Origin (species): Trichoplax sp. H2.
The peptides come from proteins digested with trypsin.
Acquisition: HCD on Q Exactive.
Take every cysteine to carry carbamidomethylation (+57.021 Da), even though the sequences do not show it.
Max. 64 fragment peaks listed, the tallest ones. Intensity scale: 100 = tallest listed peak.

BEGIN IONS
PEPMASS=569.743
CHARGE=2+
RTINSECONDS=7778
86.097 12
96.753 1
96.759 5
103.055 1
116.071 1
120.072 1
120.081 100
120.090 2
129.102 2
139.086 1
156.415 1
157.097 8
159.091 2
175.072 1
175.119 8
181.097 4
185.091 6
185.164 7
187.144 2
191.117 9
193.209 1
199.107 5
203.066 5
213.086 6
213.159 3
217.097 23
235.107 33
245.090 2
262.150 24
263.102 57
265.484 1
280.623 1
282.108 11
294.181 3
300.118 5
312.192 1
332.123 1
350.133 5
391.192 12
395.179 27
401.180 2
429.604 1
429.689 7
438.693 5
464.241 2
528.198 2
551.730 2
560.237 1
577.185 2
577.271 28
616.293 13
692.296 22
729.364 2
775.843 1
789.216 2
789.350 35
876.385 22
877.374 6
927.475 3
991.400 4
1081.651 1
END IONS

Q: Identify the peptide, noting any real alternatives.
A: FDSPDWESR [very high, 99%]

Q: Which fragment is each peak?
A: {"F immonium": 120.081, "internal SP-CO": 157.097, "W immonium": 159.091, "internal DS-CO": 175.072, "y1": 175.119, "internal SP": 185.091, "internal DS": 203.066, "internal PD": 213.086, "a2": 235.107, "b2-H2O": 245.090, "y2": 262.150, "b2": 263.102, "y4-NH3++": 280.623, "internal DSP-H2O": 282.108, "internal DSP": 300.118, "b3-H2O": 332.123, "b3": 350.133, "y3": 391.192, "y6++": 395.179, "y7-H2O++": 429.689, "y7++": 438.693, "y4-NH3": 560.237, "y4": 577.271, "y5": 692.296, "y6": 789.350, "y7": 876.385, "y8": 991.400}

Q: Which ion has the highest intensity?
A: m/z 120.081 is F immonium: the immonium ion of phenylalanine.